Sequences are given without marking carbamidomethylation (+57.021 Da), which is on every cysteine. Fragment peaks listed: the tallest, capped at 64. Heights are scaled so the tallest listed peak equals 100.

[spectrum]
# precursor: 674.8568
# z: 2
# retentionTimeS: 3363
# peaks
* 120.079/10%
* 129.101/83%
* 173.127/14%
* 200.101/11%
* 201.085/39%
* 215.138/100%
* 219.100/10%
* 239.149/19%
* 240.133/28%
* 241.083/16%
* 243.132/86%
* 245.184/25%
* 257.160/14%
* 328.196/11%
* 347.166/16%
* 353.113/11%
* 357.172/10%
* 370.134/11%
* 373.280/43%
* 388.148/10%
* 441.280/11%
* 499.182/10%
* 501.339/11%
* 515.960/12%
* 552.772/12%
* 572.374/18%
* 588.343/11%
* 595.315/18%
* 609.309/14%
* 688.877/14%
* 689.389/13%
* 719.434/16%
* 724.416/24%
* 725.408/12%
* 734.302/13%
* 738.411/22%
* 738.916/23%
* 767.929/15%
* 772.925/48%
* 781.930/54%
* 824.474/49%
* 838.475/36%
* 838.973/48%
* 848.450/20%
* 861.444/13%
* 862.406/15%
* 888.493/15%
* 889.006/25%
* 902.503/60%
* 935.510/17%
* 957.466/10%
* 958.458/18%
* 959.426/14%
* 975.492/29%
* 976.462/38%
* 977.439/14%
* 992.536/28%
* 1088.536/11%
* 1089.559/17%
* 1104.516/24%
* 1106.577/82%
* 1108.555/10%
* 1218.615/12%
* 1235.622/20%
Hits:
1. IENGSEFAQKLL [99%]
Modified residues: none
Elemental formula: C60H97N15O20
Monoisotopic mass: 1347.7034 Da
Matched intensity: 37%
Bonds covered: 10 of 11
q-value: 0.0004
Protein: Extracellular glycoprotein lacritin (LACRT, Q9GZZ8)
Protein positions: 117-128
Species: Homo sapiens
Marked peaks: a2 at 215.138; b2 at 243.132; y10 at 1106.577; y3 at 373.280; y9-NH3 at 975.492; y9 at 992.536; y2 at 245.184; b10 at 1104.516; y11 at 1235.622; y5 at 572.374; y10-NH3 at 1089.559; y8 at 935.510; y6 at 719.434; b11++ at 609.309; b10++ at 552.772; y4 at 501.339; internal AQKL at 441.280; internal AQK at 328.196; imm(F) at 120.079; b3 at 357.172

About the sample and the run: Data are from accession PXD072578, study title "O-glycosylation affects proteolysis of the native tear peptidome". The sample analysed here came from Homo sapiens. Sample conditions: material: tear fluid; extract: endogenous peptides (10 kDa filtrate). The workflow contained no protease digestion step. Instrument = Orbitrap Eclipse; fragmentation = HCD.